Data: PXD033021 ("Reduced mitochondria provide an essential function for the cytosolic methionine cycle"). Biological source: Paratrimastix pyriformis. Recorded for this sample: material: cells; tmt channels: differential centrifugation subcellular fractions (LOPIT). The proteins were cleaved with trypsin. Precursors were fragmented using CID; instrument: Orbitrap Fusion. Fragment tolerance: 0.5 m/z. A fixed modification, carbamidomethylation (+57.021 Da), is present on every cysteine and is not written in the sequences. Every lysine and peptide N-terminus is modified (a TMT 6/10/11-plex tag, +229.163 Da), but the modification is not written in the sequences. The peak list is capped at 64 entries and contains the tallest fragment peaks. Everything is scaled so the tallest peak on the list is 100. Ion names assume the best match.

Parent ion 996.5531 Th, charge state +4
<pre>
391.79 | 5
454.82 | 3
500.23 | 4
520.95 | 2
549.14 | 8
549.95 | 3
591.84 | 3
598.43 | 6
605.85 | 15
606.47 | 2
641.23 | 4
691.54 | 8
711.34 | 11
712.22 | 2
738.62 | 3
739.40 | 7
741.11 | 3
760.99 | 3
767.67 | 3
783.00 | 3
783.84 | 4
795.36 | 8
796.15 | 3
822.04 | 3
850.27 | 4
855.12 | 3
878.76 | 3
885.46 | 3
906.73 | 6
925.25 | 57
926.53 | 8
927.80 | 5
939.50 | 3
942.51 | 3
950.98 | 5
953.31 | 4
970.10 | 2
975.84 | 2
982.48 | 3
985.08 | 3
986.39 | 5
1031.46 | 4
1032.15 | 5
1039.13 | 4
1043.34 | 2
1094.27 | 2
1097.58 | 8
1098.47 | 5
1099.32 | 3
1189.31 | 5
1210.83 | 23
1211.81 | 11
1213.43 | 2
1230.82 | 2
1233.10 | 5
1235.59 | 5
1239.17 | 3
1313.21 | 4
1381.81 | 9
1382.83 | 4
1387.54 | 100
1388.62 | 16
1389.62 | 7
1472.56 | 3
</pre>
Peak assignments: y18 2+ 1031.46 | y21 2+ +DEA 1189.31 | y25 2+ 1387.54 | y25 3+ 925.25 | b4 598.43 | b5 +I 711.34 | b8 +ASG 926.53 | b11 +GGG 1097.58 | b11 2+ 549.14 | b12 +I 1210.83 | b12 2+ 605.85 | b5 isotope 712.22 | b11 isotope 1098.47 | b12 isotope 1211.81
Best candidate: GVIVIASGGGGIPVISDEAGGFTGVEAVIDKDLAGQR
ID confidence: 90%
PTMs: only the fixed ones | Molecular formula: C170[13C]8H294N44[15N]2O56 | Explained intensity: 56% | Cleavages seen: 7 of 36 | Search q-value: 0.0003 | Source protein: Carbamate kinase (PAPYR_6208, A0ABQ8UFR7) | Position in protein: 190-226 | Measured neutral mass: 3982.183 Da